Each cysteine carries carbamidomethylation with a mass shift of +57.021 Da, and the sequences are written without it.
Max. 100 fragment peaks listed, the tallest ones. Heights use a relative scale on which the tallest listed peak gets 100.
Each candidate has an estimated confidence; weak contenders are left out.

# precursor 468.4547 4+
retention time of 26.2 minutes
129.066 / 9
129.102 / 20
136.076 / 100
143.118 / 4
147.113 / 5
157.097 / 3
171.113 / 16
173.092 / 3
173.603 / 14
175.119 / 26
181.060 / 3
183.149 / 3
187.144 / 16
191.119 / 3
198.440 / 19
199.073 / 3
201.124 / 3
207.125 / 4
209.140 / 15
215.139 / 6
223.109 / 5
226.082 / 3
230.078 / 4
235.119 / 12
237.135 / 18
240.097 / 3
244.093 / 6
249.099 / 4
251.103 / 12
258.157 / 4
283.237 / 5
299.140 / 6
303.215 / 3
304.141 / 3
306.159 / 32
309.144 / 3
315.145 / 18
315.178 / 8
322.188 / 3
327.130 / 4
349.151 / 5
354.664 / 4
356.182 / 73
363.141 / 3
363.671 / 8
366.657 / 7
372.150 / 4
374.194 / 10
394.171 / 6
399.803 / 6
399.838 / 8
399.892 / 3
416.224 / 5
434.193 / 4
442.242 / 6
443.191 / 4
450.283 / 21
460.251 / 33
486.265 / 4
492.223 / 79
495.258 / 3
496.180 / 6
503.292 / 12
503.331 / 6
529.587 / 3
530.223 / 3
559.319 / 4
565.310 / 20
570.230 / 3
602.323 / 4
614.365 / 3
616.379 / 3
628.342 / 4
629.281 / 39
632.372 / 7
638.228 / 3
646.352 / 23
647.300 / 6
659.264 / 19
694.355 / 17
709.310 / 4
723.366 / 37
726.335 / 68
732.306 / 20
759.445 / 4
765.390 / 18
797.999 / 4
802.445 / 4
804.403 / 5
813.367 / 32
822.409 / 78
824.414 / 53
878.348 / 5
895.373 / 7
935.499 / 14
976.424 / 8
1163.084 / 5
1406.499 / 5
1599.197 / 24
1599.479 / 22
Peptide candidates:
1. HVHENDYYSPHGEMR - 99%
Chemical formula: C80H111N25O26S
Error: +2.4 ppm
Explained intensity: 47%
Stretches of unproven order: H1-V2, E4-N5, G12-E13
Assignments: immonium Y (136.08); y4 (492.22); b3-H2O (356.18); y6 (726.34); y5 (629.28); y7 (813.37); y2 (306.16); y1 (175.12); b6 (732.31); y5++ (315.15); b2 (237.14); a2 (209.14); PH internal (235.12); YS internal (251.10); b3 (374.19); y6++ (363.67); y8 (976.42); b6++ (366.66); b7 (895.37); HEND internal (496.18); EN internal (244.09); YS-CO internal (223.11); b7-NH3 (878.35); PH-CO internal (207.13); y6-NH3 (709.31); ND internal (230.08); y6-H2O++ (354.66); b5++ (309.14); EN-H2O internal (226.08)

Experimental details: Taxonomy: Schistosoma mansoni. Conditions of this sample: material: esophageal fragment; time: adult, 45 days after mouse infection. The proteins underwent trypsin digestion.